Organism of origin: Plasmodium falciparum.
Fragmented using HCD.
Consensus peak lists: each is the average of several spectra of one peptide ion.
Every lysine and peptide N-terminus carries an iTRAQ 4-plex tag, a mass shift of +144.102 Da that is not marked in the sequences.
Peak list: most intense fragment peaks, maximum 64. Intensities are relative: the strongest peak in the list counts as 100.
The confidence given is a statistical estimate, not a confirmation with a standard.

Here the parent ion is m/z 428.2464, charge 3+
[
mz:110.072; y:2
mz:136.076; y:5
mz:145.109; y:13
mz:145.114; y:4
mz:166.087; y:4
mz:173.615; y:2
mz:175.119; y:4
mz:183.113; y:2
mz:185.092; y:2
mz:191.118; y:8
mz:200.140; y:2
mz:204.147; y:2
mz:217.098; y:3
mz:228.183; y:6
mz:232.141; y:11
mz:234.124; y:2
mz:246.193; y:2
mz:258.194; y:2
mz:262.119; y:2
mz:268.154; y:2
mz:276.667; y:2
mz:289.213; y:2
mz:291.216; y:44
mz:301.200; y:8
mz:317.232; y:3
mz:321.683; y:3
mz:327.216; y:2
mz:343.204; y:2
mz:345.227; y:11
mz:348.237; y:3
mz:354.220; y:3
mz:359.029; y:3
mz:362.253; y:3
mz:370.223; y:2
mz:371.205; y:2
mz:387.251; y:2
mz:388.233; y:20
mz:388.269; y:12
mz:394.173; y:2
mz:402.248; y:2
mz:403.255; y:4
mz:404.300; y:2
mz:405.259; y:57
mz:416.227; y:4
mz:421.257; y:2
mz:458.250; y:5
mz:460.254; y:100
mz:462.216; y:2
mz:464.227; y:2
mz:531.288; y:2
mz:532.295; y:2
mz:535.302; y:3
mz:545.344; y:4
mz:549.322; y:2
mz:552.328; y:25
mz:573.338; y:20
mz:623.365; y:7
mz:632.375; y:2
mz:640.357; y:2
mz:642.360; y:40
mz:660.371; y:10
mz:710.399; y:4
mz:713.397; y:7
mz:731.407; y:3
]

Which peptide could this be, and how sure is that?
SLDLSAFNK
How sure: near certain, 99%
Close rivals: none found

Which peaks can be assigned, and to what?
[(145.109, "whole tag"), (204.147, "a1"), (232.141, "b1"), (234.124, "int FN-CO"), (262.119, "int FN"), (268.154, "y3-NH3(2+)"), (276.667, "y3(2+)"), (291.216, "y1"), (317.232, "a2"), (327.216, "b2-H2O"), (345.227, "b2"), (387.251, "y2-H2O"), (388.233, "y2-NH3"), (405.259, "y2"), (460.254, "b3"), (535.302, "y3-NH3"), (545.344, "a4"), (552.328, "y3"), (573.338, "b4"), (623.365, "y4"), (632.375, "a5"), (642.360, "b5-H2O"), (660.371, "b5"), (710.399, "y5"), (713.397, "b6-H2O"), (731.407, "b6")]